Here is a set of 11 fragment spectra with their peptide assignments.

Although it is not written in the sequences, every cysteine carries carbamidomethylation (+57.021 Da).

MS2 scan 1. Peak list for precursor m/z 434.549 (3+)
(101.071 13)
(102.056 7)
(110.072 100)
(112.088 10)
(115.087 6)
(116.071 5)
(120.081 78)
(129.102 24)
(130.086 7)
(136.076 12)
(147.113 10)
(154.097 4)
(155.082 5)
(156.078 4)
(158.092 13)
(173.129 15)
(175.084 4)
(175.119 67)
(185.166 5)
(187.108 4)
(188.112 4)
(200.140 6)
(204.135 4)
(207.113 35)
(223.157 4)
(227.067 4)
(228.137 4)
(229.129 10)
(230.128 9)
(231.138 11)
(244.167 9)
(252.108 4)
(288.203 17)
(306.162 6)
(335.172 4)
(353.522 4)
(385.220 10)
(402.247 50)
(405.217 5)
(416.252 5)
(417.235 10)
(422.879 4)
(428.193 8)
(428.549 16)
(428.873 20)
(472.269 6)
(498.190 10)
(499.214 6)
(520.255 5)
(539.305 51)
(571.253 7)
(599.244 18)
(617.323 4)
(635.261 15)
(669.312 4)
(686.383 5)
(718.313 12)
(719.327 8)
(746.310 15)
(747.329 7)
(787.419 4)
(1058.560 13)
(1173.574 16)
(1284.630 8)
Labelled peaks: 175.119 [y1], 288.203 [y2], 402.247 [y3], 539.305 [y4], 686.383 [y5], 787.419 [y6], 472.269 [y7²⁺], 1058.560 [y8], 353.522 [y8³⁺], 1173.574 [y9], 158.092 [y1-NH3], 385.220 [y3-NH3], 335.172 [y5-NH3²⁺], 227.067 [b2-NH3], 498.190 [b4-NH3], 599.244 [b5-NH3], 746.310 [b6-NH3], 499.214 [b8-NH3²⁺], 101.071 [a1], 428.549 [prec-H2O³⁺], 428.873 [prec-NH3³⁺], 252.108 [internal HN], 520.255 [internal DRTF], 110.072 [immonium H], 112.088 [immonium R-NH3], 120.081 [immonium F]
Proposed peptides: {"QDDRTFHNLR": "99%"}
PTMs: none
Theoretical neutral mass: 1300.6272 Da
Neutral mass: 1300.625 Da

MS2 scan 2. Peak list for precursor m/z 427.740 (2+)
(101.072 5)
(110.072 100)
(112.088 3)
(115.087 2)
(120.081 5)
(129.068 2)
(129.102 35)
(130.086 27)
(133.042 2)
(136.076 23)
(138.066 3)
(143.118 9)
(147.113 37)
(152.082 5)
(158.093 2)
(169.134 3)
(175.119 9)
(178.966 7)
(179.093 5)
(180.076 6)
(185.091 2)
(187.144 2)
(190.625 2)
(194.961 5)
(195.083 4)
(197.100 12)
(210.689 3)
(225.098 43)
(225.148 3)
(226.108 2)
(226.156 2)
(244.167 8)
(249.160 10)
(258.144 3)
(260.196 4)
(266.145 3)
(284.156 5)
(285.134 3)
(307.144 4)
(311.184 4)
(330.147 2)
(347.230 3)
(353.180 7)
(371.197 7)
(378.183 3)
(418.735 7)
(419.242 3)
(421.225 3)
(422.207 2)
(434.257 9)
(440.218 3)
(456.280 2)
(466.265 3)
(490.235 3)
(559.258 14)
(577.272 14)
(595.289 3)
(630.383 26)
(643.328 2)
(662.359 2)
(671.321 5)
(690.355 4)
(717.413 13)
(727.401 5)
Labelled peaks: 147.113 [y1], 260.196 [y2], 347.230 [y3], 434.257 [y4], 630.383 [y6], 717.413 [y7], 225.098 [b2], 421.225 [b4], 595.289 [b6], 129.102 [y1-H2O], 130.086 [y1-NH3], 490.235 [b5-H2O], 577.272 [b6-H2O], 690.355 [b7-H2O], 197.100 [a2], 418.735 [prec-H2O²⁺], 185.091 [internal SP], 110.072 [immonium H]
Proposed peptides: {"HSPVSSIK": "99%"}
PTMs: none
Theoretical neutral mass: 853.4658 Da
Neutral mass: 853.465 Da

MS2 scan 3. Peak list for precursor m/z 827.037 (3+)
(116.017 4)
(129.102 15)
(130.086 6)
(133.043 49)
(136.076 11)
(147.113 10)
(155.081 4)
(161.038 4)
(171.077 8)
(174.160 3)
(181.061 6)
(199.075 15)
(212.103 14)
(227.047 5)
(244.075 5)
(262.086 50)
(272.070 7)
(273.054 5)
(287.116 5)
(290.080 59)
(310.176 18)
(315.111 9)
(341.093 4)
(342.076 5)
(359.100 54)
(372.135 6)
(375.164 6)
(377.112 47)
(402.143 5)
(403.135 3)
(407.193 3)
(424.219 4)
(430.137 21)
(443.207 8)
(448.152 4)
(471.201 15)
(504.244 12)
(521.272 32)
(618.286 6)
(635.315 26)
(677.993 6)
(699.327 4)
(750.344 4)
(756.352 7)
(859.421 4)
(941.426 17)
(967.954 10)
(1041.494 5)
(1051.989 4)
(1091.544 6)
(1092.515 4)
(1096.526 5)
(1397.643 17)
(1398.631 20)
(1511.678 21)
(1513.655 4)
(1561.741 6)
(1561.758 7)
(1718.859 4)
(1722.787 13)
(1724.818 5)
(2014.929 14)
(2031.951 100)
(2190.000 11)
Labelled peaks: 147.113 [y1], 310.176 [y2], 424.219 [y3], 521.272 [y4], 635.315 [y5], 750.344 [y6], 1561.758 [y12], 859.421 [y14²⁺], 967.954 [y16²⁺], 2031.951 [y17], 290.080 [b2], 377.112 [b3], 448.152 [b4], 129.102 [y1-H2O], 130.086 [y1-NH3], 407.193 [y3-NH3], 504.244 [y4-NH3], 618.286 [y5-NH3], 2014.929 [y17-NH3], 272.070 [b2-H2O], 359.100 [b3-H2O], 430.137 [b4-H2O], 133.043 [a1], 262.086 [a2], 155.081 [internal PG], 212.103 [internal NP], 315.111 [internal PGC], 372.135 [internal PGCG], 375.164 [internal PNY], 471.201 [internal PGCGV], 136.076 [immonium Y]
Proposed peptides: {"CESAPGCGVWQRPMIDNPNYK": "99%"}
PTMs: only the fixed ones
Theoretical neutral mass: 2478.0879 Da
Neutral mass: 2478.089 Da

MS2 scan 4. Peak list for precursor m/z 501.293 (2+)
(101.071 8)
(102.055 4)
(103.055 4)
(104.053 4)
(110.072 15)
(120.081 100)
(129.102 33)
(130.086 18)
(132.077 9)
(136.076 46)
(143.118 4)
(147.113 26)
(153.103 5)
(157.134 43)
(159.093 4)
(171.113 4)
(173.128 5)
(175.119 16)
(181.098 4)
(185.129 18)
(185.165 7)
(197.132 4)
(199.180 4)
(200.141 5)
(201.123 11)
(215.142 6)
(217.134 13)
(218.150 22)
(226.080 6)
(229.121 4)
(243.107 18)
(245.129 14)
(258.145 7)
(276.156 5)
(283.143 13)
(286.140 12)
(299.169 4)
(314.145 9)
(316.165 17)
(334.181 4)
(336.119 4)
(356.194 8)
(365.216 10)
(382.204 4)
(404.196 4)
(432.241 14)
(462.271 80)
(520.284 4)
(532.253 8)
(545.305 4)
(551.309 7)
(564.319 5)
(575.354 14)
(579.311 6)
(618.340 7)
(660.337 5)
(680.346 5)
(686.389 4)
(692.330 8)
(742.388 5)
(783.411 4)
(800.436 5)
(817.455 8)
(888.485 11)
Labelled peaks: 147.113 [y1], 218.150 [y2], 365.216 [y3], 462.271 [y4], 575.354 [y5], 817.455 [y7], 888.485 [y8], 185.129 [b2], 299.169 [b3], 129.102 [y1-H2O], 130.086 [y1-NH3], 200.141 [y2-H2O], 201.123 [y2-NH3], 686.389 [y6-NH3], 800.436 [y7-NH3], 157.134 [a2], 217.134 [internal PF-CO], 243.107 [internal NQ], 245.129 [internal PF], 314.145 [internal ANQ], 316.165 [internal PFA], 356.194 [internal NQL], 101.071 [immonium Q], 120.081 [immonium F]
Proposed peptides: {"LANQLPFAK": "99%"}
PTMs: none
Theoretical neutral mass: 1000.5706 Da
Neutral mass: 1000.571 Da

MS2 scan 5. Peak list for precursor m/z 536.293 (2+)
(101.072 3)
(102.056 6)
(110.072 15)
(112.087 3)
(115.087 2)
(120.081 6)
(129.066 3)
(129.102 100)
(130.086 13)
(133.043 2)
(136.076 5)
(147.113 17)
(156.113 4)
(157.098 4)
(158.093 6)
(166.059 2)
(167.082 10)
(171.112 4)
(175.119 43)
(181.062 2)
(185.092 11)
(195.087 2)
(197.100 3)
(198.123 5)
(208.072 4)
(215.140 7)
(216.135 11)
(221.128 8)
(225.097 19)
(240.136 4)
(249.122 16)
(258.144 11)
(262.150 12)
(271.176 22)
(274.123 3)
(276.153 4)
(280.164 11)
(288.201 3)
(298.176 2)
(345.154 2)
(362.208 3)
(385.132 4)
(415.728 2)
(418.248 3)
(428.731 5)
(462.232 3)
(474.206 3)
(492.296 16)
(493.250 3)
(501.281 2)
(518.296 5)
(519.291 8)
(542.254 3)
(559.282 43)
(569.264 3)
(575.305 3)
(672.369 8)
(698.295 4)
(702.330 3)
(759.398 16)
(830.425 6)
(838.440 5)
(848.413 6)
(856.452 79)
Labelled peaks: 175.119 [y1], 262.150 [y2], 462.232 [y4], 559.282 [y5], 672.369 [y6], 759.398 [y7], 856.452 [y8], 428.731 [y8²⁺], 216.135 [b2], 158.093 [y1-NH3], 542.254 [y5-NH3], 838.440 [y8-H2O], 198.123 [b2-H2O], 280.164 [internal PSL-H2O], 298.176 [internal PSL], 102.056 [immonium E], 112.087 [immonium R-NH3]
Proposed peptides: {"SKPSLPAESR": "99%"}
PTMs: none
Theoretical neutral mass: 1070.5720 Da
Neutral mass: 1070.571 Da

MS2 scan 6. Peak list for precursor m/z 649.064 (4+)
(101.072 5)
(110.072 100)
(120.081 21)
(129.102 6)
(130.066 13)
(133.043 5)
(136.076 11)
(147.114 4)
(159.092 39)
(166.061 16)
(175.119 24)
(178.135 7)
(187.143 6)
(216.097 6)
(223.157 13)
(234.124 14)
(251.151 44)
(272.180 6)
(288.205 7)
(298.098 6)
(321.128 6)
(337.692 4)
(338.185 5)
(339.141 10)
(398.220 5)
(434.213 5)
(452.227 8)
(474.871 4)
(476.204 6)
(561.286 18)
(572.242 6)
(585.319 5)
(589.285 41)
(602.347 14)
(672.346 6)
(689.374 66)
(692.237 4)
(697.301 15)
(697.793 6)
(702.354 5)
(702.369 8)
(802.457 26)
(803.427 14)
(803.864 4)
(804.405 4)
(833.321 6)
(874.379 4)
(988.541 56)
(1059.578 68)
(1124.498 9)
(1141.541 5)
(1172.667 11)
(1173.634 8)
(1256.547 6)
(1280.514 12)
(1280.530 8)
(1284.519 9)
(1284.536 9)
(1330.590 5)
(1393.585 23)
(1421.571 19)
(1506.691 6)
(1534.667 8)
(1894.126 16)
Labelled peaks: 175.119 [y1], 288.205 [y2], 602.347 [y4], 689.374 [y5], 802.457 [y6], 988.541 [y7], 1059.578 [y8], 1172.667 [y9], 251.151 [b2], 338.185 [b3], 452.227 [b4], 589.285 [b5], 702.369 [b6], 1124.498 [b9], 1284.519 [b10], 1421.571 [b11], 1534.667 [b12], 585.319 [y4-NH3], 672.346 [y5-NH3], 434.213 [b4-H2O], 223.157 [a2], 1393.585 [a11], 216.097 [internal SQ], 298.098 [internal CH], 339.141 [internal HSN], 398.220 [internal HLF], 476.204 [internal HSNH], 101.072 [immonium Q], 110.072 [immonium H], 120.081 [immonium F], 133.043 [immonium C(cam)], 159.092 [immonium W]
Proposed peptides: {"LHSNHLFCDCHLAWLSQWLR": "99%"}
PTMs: only the fixed ones
Theoretical neutral mass: 2592.2267 Da
Neutral mass: 2592.227 Da

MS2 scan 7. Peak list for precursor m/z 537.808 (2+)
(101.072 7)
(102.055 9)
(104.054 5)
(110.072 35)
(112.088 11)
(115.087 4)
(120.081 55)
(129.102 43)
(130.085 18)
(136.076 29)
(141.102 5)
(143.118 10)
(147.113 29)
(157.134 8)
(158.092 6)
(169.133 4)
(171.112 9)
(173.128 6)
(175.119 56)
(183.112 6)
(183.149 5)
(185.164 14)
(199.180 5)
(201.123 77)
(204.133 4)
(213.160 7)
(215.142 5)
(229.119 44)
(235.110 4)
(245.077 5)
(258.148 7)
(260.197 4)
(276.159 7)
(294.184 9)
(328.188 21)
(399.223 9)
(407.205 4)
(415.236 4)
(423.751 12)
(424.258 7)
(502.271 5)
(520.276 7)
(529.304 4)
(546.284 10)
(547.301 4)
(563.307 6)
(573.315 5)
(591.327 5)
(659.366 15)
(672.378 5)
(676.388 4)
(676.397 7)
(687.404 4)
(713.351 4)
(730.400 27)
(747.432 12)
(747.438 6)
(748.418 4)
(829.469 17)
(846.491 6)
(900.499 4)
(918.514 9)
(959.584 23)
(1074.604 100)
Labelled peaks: 175.119 [y1], 563.307 [y4], 676.388 [y5], 747.432 [y6], 846.491 [y7], 423.751 [y7²⁺], 959.584 [y8], 229.119 [b2], 328.188 [b3], 399.223 [b4], 900.499 [b8], 158.092 [y1-NH3], 415.236 [y3-NH3], 546.284 [y4-NH3], 659.366 [y5-NH3], 730.400 [y6-NH3], 829.469 [y7-NH3], 201.123 [a2], 529.304 [prec-NH3²⁺], 1074.604 [prec], 143.118 [internal VA-CO], 171.112 [internal VA], 185.164 [internal IV-CO], 213.160 [internal IV], 104.054 [immonium M], 112.088 [immonium R-NH3]
Proposed peptides: {"DIVALMTRR": "99%"}
PTMs: none
Theoretical neutral mass: 1073.6015 Da
Neutral mass: 1073.601 Da

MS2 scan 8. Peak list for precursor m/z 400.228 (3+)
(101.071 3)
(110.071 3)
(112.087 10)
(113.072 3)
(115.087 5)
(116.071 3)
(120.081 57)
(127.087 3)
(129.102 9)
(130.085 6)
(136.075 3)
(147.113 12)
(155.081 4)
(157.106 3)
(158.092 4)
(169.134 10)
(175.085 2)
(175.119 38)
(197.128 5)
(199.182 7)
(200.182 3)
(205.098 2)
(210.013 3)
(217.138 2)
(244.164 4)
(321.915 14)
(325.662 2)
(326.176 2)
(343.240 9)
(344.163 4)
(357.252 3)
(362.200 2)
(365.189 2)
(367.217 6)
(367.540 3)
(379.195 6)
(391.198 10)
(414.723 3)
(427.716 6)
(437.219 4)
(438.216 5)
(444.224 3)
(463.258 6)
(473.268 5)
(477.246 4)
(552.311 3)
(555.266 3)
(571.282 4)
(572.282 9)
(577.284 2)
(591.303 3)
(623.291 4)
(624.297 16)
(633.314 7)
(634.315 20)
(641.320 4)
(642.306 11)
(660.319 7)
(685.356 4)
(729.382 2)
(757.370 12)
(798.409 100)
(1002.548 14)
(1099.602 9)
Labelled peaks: 147.113 [y1], 473.268 [y8²⁺], 1002.548 [y9], 1099.602 [y10], 197.128 [b2], 129.102 [y1-H2O], 130.085 [y1-NH3], 169.134 [a2], 110.071 [immonium H], 112.087 [immonium R-NH3]
Proposed peptides: {"VPGPDRPHPVK": "99%"}
PTMs: none
Theoretical neutral mass: 1197.6618 Da
Neutral mass: 1197.662 Da

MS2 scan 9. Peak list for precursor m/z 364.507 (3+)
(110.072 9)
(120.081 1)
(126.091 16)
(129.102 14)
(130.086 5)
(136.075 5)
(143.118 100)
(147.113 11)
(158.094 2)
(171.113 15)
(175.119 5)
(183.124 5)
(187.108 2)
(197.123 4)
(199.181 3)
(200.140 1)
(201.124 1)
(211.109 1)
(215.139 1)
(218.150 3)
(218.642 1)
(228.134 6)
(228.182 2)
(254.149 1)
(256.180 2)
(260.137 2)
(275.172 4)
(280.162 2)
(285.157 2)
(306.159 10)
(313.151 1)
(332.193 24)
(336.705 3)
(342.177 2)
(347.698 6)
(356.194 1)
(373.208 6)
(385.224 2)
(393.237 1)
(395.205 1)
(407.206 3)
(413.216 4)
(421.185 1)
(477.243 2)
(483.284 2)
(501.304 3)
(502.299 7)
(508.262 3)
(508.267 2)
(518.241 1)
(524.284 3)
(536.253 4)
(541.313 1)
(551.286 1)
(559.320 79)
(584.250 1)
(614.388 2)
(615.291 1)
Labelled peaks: 175.119 [y1], 306.159 [y2], 421.185 [y3], 584.250 [y4], 256.180 [b2], 393.237 [b3], 197.123 [b3²⁺], 508.262 [b4], 158.094 [y1-NH3], 120.081 [b2-NH3²⁺], 228.182 [a2], 110.072 [immonium H], 136.075 [immonium Y]
Proposed peptides: {"RVHDYDMR": "90%"}
PTMs: none
Theoretical neutral mass: 1090.4978 Da
Neutral mass: 1090.499 Da

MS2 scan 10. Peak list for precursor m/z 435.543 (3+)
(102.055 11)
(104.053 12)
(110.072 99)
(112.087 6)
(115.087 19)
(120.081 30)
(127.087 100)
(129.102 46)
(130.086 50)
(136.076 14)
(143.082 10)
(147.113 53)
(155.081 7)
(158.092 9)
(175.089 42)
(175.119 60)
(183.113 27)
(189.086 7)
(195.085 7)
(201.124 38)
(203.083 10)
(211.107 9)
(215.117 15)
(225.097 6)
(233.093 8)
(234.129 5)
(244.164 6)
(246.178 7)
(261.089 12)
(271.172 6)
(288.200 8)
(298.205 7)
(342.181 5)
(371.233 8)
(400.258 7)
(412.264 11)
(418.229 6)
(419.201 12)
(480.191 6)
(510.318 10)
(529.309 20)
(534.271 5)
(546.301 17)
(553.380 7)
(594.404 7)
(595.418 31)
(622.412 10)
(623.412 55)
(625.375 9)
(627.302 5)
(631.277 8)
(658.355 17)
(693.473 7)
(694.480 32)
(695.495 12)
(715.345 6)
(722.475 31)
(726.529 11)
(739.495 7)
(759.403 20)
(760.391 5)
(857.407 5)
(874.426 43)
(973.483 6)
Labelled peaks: 147.113 [y1], 244.164 [y2], 529.309 [y4], 658.355 [y5], 759.403 [y6], 874.426 [y7], 973.483 [y8], 203.083 [b2], 129.102 [y1-H2O], 130.086 [y1-NH3], 857.407 [y7-NH3], 175.089 [a2], 102.055 [immonium E], 104.053 [immonium M], 112.087 [immonium R-NH3]
Proposed peptides: {"AMEVDTEERPK": "99%"}
PTMs: none
Theoretical neutral mass: 1303.6078 Da
Neutral mass: 1303.607 Da

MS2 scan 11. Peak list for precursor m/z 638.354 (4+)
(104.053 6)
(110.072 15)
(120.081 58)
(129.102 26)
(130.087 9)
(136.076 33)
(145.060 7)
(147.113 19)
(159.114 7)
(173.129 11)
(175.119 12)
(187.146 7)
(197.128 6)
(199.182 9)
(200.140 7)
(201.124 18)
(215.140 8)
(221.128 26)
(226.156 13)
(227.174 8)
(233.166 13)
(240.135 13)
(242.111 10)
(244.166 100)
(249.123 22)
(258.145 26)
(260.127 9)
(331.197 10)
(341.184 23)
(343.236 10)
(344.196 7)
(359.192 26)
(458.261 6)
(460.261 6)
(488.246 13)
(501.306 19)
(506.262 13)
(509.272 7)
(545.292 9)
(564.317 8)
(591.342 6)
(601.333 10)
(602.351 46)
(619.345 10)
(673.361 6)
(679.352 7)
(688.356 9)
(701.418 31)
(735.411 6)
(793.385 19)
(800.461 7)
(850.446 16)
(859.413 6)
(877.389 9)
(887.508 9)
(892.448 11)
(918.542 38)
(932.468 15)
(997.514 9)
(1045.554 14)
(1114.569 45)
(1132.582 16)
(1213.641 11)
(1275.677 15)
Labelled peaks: 147.113 [y1], 244.166 [y2], 343.236 [y3], 501.306 [y5], 602.351 [y6], 701.418 [y7], 145.060 [b2], 258.145 [b3], 359.192 [b4], 506.262 [b5], 619.345 [b6], 129.102 [y1-H2O], 130.087 [y1-NH3], 226.156 [y2-H2O], 240.135 [b3-H2O], 341.184 [b4-H2O], 488.246 [b5-H2O], 601.333 [b6-H2O], 331.197 [a4], 173.129 [internal LS-CO], 187.146 [internal LT-CO], 197.128 [internal VP], 201.124 [internal LS], 215.140 [internal LT], 221.128 [internal TF-CO], 249.123 [internal TF], 110.072 [immonium H], 120.081 [immonium F]
Proposed peptides: {"SGLTFLPTLSHHTSALSVVTSAVPK": "99%"}
PTMs: none
Theoretical neutral mass: 2549.3853 Da
Neutral mass: 2549.387 Da

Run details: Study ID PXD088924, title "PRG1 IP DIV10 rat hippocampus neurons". The sample was taken from Rattus norvegicus. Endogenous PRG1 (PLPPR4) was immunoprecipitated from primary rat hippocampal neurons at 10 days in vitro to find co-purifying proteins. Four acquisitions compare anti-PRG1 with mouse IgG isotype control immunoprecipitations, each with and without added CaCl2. Enzyme used for proteolysis: trypsin. Run on Q Exactive HF-X. Note that fragments of known charge are reported as if singly charged.